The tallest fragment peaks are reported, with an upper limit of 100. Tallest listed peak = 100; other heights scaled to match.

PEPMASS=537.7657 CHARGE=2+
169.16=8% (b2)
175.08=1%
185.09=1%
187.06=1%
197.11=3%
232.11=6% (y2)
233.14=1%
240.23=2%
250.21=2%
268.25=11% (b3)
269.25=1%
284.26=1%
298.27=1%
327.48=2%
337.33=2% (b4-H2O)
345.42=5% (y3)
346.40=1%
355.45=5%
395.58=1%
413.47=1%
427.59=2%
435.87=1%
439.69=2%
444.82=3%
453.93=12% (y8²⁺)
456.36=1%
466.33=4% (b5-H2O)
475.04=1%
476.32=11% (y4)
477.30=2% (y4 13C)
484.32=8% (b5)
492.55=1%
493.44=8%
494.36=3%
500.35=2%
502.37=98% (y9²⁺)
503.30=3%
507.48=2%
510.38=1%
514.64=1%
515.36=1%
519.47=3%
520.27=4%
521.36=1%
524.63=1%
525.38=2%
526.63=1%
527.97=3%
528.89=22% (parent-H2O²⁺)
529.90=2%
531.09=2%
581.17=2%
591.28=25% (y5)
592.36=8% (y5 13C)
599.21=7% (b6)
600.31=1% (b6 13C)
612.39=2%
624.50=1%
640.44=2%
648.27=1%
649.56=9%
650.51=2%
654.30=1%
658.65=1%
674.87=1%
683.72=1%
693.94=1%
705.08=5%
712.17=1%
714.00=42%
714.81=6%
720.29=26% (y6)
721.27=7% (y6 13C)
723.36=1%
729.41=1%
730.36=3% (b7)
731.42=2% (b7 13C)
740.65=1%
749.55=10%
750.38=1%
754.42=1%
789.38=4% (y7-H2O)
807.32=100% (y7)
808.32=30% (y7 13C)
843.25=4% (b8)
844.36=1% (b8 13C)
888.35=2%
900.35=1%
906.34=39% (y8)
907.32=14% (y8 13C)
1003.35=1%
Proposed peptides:
1. APVSEDMLGR (prob. 99%)
Modified residues: none
Calculated mass: 1073.5175 Da
Matched intensity: 72%
Source protein: Vacuolar proton pump subunit B (BEMITA_LOCUS14145, A0A7S5HG76)
Protein positions: 106-115
Organism: Bemisia tabaci
Measured neutral mass: 1073.517 Da
Order not fixed by the main ion series: G9-R10

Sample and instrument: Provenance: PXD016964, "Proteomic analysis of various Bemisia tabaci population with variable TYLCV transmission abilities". The sample comes from Bemisia tabaci. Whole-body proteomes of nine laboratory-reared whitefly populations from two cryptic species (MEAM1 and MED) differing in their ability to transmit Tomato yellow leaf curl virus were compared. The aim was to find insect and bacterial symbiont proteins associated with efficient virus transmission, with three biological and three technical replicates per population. For digestion, trypsin was used. The instrument was LTQ Orbitrap Velos. Low-resolution MS/MS; allow 0.5 m/z on fragment masses.